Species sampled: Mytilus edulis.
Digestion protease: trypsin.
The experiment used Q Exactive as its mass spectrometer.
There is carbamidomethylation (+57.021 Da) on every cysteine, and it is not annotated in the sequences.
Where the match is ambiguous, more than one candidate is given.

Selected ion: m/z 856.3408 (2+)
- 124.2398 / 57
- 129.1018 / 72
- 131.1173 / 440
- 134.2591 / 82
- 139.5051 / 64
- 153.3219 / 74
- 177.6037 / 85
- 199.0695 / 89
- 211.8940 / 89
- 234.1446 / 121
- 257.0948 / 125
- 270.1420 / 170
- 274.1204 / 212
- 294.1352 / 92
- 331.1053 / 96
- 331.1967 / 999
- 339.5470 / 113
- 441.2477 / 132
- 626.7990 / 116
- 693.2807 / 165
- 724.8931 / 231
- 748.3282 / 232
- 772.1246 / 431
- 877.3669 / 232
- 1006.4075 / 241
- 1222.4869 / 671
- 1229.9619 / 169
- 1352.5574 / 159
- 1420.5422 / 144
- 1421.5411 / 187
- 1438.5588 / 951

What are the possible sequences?
LCSESEEECEQPSK (99%)

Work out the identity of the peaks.
m/z 234.1446: y2
m/z 331.1967: y3
m/z 748.3282: y6
m/z 877.3669: y7
m/z 1006.4075: y8
m/z 1222.4869: y10
m/z 1438.5588: y12
m/z 274.1204: b2
m/z 129.1018: y1-H2O
m/z 441.2477: y4-H2O
m/z 1420.5422: y12-H2O
m/z 1421.5411: y12-NH3

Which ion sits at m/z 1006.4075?
m/z 1006.4075, ion y8, the last 8 residues (EECEQPSK), charge 1+.

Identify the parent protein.
GDP-fucose protein O-fucosyltransferase 2 (MEDL_34464, A0A8S3SJY6), residues 393 to 406.

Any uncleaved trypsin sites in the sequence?
There are none.

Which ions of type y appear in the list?
y2, y3, y6, y7, y8, y10 and y12.